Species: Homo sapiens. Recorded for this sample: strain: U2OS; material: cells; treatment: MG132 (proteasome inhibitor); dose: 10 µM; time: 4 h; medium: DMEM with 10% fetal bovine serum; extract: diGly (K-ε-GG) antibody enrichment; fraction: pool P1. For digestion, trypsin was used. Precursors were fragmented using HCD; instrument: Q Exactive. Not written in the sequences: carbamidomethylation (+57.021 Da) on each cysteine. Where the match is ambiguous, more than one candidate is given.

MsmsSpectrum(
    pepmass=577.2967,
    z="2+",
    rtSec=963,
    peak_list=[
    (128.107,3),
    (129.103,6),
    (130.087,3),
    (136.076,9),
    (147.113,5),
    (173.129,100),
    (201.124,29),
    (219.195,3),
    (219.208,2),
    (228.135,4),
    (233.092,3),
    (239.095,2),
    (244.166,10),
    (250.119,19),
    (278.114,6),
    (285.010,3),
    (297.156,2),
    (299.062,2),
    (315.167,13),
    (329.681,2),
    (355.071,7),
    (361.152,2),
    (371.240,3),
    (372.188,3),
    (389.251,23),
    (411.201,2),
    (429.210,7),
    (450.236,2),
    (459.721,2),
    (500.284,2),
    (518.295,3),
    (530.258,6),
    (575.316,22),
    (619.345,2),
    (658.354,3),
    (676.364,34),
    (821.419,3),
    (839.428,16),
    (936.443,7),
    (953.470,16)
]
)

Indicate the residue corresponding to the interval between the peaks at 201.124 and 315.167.
The separation is 114.043, consistent with asparagine (N) at residue mass 114.043.

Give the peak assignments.
129.103 [y1-H2O], 130.087 [y1-NH3], 136.076 [imm Y], 147.113 [y1], 173.129 [a2], 201.124 [b2], 228.135 [int. LN], 250.119 [int. NY-CO], 278.114 [int. NY], 297.156 [b3-H2O], 315.167 [b3], 329.681 [y5-H2O^2+], 371.240 [y2-H2O], 372.188 [int. EK[GG]], 389.251 [y2], 411.201 [int. GEK[GG]-H2O], 429.210 [int. GEK[GG]], 500.284 [y3-H2O], 518.295 [y3], 530.258 [int. TGEK[GG]], 575.316 [y4], 658.354 [y5-H2O], 676.364 [y5], 821.419 [y6-H2O], 839.428 [y6], 936.443 [y7-NH3], 953.470 [y7]

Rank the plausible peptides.
SLNYTGEK[GG]K
P(correct): 99%